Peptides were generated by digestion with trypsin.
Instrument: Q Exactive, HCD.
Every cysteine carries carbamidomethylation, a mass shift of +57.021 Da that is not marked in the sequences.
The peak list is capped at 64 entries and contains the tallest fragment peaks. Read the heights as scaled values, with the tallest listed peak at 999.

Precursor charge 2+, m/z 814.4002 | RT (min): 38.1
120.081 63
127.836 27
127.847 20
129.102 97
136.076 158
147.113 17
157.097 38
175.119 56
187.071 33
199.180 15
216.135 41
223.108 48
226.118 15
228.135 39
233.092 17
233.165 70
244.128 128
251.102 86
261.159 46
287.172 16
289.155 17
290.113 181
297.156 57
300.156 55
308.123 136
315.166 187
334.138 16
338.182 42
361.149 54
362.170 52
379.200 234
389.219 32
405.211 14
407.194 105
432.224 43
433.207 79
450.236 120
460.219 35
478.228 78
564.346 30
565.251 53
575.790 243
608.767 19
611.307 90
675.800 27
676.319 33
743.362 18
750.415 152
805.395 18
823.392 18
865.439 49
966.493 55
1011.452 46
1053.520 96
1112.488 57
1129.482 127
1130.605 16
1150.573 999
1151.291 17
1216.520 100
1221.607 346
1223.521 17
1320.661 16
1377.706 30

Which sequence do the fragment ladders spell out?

For the precursor at m/z 814.4002 in charge state 2+, the neutral mass is 1626.786 Da.

y fragments, read from the C-terminus, starting with one water and one proton (19.018):
y1 175.119: +156.101 = R
y2 338.182: +163.063 = Y
y4 564.346: +226.164 = tentatively L/I + L/I
y ion 750.415: +186.069 = a gap that could be W, or A + D, or E + G
y ion 865.439: +115.024 = D
y ion 966.493: +101.054 = T
y ion 1053.520: +87.027 = S
y ion 1150.573: +97.053 = P
y ion 1221.607: +71.034 = A
y ion 1377.706: +156.099 = a gap that could be R, or G + V
Between the last y ion and the whole peptide (MH+): 250.09 = a gap that could be S + Y

Reading from the N-terminal end, the b series starts at a proton (1.007):
b2 251.102: +250.095 = a gap that could be S + Y
b3 308.123: +57.021 = G
b4 407.194: +99.071 = V
b5 478.228: +71.034 = A

These singly charged ions give only part of the sequence: <250.095>GVAPSTD<186.069><226.164>YR.

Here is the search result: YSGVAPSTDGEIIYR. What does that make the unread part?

The gap of 250.095 is YS, calculated 250.095.
The gap of 186.069 is GE, calculated 186.064.
The gap of 226.164 is II, calculated 226.168.
The peptide's calculated mass is 1626.789 Da.

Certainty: 0.99
Peak identities: 175.119: y1 +R, 338.182: y2 +Y, 564.346: y4 +II, 750.415: y6 +GE, 865.439: y7 +D, 966.493: y8 +T, 1053.520: y9 +S, 1150.573: y10 +P, 575.790: y10++, 1221.607: y11 +A, 611.307: y11++, 1377.706: y13 +GV, 251.102: b2 +YS, 308.123: b3 +G, 407.194: b4 +V, 478.228: b5 +A, 233.092: b2-H2O, 290.113: b3-H2O, 460.219: b5-H2O, 223.108: a2, 379.200: a4, 450.236: a5, 805.395: p-H2O++, 129.102: internal GV-CO, 157.097: internal GV, 187.071: internal GE, 226.118: internal SGV-H2O, 228.135: internal GVA, 244.128: internal SGV, 300.156: internal GEI, 315.166: internal SGVA, 136.076: immonium Y